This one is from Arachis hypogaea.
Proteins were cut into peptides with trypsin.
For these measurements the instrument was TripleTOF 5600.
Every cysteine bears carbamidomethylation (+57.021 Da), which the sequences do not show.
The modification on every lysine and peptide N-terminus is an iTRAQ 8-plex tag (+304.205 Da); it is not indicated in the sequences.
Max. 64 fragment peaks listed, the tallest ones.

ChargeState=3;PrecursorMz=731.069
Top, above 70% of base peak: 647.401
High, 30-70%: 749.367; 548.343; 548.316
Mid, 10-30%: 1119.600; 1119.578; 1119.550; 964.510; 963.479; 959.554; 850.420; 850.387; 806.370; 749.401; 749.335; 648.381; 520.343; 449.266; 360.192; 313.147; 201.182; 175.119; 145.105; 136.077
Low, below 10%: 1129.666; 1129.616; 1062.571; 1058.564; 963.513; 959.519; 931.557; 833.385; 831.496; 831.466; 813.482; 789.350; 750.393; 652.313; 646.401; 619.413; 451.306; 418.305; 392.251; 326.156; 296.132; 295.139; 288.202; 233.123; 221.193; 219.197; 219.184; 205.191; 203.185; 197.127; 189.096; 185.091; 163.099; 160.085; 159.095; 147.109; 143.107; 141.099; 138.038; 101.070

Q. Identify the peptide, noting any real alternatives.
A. SGVVPSQIGVITPYEGQR (99%)

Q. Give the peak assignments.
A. 175.119 is y1, 360.192 is y3, 652.313 is y5, 749.367 is y6, 850.420 is y7, 963.479 is y8, 1062.571 is y9, 1119.578 is y10, 392.251 is b1, 449.266 is b2, 548.343 is b3, 647.401 is b4, 831.496 is b6, 959.554 is b7, 1129.666 is b9, 833.385 is y7-17, 813.482 is b6-18, 520.343 is a3, 619.413 is a4, 931.557 is a7, 136.077 is imm(Y)

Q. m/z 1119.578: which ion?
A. At m/z 1119.578 the ion is y10, which denotes the last 10 residues (GVITPYEGQR), charge 1+.

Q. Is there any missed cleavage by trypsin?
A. No missed sites.

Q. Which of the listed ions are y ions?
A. y1, y3, y5, y6, y7, y8, y9 and y10.

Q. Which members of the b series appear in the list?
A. b1, b2, b3, b4, b6, b7 and b9.